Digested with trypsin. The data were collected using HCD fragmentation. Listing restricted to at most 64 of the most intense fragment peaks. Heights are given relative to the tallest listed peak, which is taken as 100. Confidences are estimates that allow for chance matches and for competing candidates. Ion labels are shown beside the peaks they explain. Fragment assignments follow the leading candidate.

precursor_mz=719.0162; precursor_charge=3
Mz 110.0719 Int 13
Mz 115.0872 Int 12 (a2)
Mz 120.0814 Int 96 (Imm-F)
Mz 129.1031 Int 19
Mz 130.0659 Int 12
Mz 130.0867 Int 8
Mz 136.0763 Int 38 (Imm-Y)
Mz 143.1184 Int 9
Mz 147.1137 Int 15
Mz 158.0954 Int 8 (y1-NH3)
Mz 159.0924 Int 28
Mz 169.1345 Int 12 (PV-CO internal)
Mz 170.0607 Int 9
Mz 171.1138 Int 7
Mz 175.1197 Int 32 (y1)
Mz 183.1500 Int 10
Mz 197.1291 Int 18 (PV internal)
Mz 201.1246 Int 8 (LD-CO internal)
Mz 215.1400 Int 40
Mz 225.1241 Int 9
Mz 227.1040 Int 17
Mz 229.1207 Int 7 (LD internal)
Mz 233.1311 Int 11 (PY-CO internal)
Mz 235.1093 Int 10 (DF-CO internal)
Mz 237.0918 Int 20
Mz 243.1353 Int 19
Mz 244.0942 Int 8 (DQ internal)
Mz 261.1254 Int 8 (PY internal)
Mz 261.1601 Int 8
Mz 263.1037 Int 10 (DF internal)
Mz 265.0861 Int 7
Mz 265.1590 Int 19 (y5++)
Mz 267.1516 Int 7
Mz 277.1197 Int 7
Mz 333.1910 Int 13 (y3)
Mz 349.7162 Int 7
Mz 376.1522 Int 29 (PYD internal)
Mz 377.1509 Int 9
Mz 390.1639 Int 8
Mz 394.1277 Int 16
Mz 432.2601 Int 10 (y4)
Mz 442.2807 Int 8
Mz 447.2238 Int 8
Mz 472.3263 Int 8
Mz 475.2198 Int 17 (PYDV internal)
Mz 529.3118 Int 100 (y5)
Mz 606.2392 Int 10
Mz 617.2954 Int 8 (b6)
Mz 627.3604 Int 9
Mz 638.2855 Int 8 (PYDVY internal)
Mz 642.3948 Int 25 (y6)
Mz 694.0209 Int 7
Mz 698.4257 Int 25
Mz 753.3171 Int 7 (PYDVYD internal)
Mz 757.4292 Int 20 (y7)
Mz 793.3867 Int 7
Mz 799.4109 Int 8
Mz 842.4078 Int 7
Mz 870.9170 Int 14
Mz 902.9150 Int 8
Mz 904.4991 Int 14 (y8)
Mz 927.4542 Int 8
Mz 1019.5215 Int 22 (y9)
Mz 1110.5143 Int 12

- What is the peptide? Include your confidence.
  AAPYDVYDQLDFDIPVGTR
Conf.: firm
Also possible: none found

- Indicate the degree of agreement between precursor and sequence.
  The computed m/z is 719.0163; the error is therefore -0.1 ppm.

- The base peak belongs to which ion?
  Identity of m/z 529.3118: y5 - the last 5 residues (PVGTR), charge 1+.